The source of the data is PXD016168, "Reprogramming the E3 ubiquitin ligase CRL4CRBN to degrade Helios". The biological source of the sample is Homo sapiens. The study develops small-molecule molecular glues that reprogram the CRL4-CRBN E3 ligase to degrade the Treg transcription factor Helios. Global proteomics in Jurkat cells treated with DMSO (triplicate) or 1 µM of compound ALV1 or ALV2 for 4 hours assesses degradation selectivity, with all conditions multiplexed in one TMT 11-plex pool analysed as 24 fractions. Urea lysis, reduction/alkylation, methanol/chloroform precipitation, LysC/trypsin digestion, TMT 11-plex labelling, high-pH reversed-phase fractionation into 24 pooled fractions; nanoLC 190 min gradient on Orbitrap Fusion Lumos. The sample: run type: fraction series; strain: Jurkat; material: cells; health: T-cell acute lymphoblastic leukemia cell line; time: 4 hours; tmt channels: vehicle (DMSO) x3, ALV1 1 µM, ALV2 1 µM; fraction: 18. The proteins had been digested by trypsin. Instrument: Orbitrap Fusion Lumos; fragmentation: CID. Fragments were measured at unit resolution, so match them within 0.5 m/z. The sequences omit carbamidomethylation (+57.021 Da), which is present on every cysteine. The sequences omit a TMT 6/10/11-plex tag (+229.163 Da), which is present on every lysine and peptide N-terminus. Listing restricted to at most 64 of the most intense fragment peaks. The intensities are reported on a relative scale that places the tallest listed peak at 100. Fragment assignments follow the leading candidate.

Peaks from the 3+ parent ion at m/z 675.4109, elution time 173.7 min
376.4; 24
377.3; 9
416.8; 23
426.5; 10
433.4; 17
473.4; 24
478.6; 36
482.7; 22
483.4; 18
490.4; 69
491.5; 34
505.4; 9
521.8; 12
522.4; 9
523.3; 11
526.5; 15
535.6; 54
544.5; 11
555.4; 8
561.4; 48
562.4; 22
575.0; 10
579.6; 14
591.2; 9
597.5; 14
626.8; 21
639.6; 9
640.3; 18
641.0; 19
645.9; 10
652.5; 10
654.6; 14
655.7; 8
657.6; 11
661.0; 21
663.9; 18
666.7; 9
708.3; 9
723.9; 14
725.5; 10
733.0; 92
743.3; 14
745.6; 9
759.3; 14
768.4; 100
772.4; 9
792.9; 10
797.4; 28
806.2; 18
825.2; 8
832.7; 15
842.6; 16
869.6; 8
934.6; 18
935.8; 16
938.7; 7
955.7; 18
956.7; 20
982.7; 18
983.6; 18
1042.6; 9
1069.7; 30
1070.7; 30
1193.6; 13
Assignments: 376.4 (y1) | 490.4 (y2) | 561.4 (y3) | 745.6 (y5) | 955.7 (y7) | 478.6 (y7(2+)) | 657.6 (y11(2+)) | 555.4 (b3) | 869.6 (b7) | 982.7 (b8) | 1069.7 (b9) | 535.6 (b9(2+)) | 640.3 (b11(2+)) | 473.4 (y2-NH3) | 938.7 (y7-NH3) | 526.5 (b9-H2O(2+)) | 575.0 (b10-H2O(2+)) | 768.4 (b6 or b14(2+)) | 562.4 (y3 isotope)
Shortlist:
  EPVVGGTLSPLALANK [0.99]
Chemical formula: C86[13C]8H160N20[15N]2O26
Mass error: +1.3 ppm
Explained intensity: 42%
Bond coverage: 9 of 15
Taxon: Homo sapiens